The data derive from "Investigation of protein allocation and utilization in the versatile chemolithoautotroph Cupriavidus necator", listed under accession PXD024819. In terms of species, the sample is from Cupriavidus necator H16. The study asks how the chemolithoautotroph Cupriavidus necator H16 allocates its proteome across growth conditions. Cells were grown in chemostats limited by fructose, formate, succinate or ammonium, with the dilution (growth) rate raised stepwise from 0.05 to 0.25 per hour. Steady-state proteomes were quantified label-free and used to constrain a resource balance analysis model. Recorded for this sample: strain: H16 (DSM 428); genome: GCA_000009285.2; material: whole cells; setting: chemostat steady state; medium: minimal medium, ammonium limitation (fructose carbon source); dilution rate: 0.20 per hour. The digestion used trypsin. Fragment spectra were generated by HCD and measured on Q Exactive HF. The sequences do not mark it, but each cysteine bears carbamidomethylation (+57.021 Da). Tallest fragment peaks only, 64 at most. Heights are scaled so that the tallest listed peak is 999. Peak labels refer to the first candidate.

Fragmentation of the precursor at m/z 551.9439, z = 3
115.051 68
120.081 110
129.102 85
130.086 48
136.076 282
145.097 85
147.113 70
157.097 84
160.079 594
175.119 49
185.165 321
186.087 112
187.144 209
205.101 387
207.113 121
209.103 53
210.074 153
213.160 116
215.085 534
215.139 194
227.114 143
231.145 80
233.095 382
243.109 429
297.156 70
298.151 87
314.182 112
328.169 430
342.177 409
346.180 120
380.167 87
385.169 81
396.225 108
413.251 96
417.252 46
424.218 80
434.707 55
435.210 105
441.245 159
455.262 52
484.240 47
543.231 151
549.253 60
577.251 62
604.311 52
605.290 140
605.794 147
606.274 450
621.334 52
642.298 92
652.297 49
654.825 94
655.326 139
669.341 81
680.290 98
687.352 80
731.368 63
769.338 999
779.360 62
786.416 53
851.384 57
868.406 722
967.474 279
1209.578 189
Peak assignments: 227.114 is y_2; 298.151 is y_3; 435.210 is y_4; 549.253 is y_5; 606.274 is y_6; 769.338 is y_7; 385.169 is y_7(2+); 868.406 is y_8; 434.707 is y_8(2+); 967.474 is y_9; 484.240 is y_9(2+); 1209.578 is y_12; 605.290 is y_12(2+); 654.825 is y_13(2+); 233.095 is b_2; 346.180 is b_3; 687.352 is b_7; 786.416 is b_8; 209.103 is y_2-18; 851.384 is y_8-17; 215.085 is b_2-18; 328.169 is b_3-18; 669.341 is b_7-18; 205.101 is a_2; 115.051 is int GG; 129.102 is int VG-28; 157.097 is int VG; 185.165 is int LV-28; 186.087 is int GQ; 187.144 is int TL-28; 213.160 is int LV; 215.139 is int TL; 243.109 is int GGQ; 342.177 is int VGGQ; 380.167 is int GNHA; 136.076 is Y immonium; 605.794 is y_12(2+) iso1; 655.326 is y_13(2+) iso1
Possible identities:
- MTLVGGQVVYGNHAHA 99%
Calculated mass: 1652.8093 Da; Precursor mass error: +0.3 ppm; Share of listed intensity explained: 75%; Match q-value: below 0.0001; Neutral mass: 1652.810 Da; Order not shown by the fragments: M1-T2, G5-Q7, H15-A16